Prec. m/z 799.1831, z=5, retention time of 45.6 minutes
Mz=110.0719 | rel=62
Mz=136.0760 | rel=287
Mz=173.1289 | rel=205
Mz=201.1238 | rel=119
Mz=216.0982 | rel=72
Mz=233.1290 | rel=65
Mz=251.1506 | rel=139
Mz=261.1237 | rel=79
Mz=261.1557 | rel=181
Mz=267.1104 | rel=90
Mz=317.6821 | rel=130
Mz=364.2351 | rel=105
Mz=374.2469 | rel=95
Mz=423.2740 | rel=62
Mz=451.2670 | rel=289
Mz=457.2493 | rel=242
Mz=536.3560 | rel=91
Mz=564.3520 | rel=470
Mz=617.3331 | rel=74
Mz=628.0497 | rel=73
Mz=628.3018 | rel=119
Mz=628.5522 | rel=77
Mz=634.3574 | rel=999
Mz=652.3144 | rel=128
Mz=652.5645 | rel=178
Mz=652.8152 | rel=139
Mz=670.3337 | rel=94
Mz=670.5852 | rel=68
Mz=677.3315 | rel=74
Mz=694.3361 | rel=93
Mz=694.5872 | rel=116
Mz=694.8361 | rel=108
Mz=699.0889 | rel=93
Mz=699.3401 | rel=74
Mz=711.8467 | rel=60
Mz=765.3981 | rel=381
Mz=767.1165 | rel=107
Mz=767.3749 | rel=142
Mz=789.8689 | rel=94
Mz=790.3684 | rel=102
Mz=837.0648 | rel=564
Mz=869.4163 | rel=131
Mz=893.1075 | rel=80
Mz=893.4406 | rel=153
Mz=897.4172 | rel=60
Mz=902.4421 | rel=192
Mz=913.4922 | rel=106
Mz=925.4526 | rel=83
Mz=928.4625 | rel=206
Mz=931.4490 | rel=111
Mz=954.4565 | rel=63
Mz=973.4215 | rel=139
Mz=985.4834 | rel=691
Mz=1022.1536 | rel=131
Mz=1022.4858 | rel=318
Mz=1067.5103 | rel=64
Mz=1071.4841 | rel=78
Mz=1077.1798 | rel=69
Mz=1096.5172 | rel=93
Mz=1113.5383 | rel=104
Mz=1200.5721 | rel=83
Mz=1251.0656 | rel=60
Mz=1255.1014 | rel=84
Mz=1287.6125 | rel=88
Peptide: TVLHIPHDPVALEEHFRDDDDGPVSSQGYMPYLNK
Est. probability: 90%
Lower-ranked matches: n/a
Modified residues: none; Calculated monoisotopic mass: 3990.8847 Da; Mass error: -1.4 ppm; Organism: Homo sapiens
Fragment annotation: 110.07 is imm H | 136.08 is imm Y | 173.13 is a2 | 201.12 is b2 | 216.10 is internal SQ | 233.13 is internal PY-CO | 251.15 is internal LH | 261.12 is internal PY | 261.16 is y2 | 267.11 is internal EH | 317.68 is y5++ | 364.24 is internal LHI | 423.27 is a4 | 451.27 is b4 | 457.25 is b8++ | 536.36 is a5 | 564.35 is b5 | 617.33 is y5-NH3 | 634.36 is y5 | 765.40 is y6 | 837.06 is b22+++ | 869.42 is b23+++ | 902.44 is b24+++ | 913.49 is b8 | 928.46 is y7 | 931.45 is b25+++ | 985.48 is y8 | 1022.15 is b28+++ | 1022.49 is b28+++ 13C | 1096.52 is y9-NH3 | 1113.54 is y9 | 1200.57 is y10 | 1255.10 is b22++ | 1287.61 is y11

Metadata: The material is from Homo sapiens. The method of fragmentation was HCD.